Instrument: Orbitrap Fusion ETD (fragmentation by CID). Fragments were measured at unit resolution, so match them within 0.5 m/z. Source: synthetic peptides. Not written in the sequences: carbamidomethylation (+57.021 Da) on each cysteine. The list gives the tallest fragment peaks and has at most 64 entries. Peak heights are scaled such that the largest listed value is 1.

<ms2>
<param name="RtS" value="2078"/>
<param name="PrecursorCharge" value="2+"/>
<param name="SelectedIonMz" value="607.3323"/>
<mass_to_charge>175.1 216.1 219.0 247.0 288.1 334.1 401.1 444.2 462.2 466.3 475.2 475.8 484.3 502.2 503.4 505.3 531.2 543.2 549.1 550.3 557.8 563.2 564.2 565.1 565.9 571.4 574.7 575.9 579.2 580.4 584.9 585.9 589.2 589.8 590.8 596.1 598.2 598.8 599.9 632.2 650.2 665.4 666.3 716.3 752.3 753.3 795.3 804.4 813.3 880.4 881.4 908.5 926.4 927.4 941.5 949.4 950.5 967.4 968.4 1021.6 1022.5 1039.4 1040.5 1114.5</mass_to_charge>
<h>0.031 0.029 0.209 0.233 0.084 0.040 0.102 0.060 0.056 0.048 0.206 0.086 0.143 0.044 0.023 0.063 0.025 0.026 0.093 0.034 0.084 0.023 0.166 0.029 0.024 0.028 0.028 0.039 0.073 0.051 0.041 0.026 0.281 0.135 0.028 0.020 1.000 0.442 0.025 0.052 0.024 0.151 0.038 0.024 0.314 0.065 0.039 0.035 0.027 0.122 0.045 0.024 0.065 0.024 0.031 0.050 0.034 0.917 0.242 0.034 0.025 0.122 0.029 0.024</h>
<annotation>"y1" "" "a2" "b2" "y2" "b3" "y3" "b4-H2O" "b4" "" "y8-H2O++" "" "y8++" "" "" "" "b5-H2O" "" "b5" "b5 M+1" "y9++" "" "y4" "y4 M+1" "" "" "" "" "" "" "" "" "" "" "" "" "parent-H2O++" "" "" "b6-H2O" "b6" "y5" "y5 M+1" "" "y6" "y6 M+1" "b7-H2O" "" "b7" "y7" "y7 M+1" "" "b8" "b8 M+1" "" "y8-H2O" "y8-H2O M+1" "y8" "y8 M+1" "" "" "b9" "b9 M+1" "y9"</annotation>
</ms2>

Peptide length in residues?
The peptide has 10 residues.

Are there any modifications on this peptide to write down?
None to report.

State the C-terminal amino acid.
Arginine [R].

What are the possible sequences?
1. VFSQSTYLIR, near certain, 99%

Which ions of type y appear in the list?
y1, y2, y3, y4, y5, y6, y7, y8 and y9.

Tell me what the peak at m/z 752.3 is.
The signal at m/z 752.3 corresponds to y6, namely the last 6 residues (STYLIR), charge 1+.

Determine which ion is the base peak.
m/z 598.2 is parent-H2O++: the whole peptide after loss of water.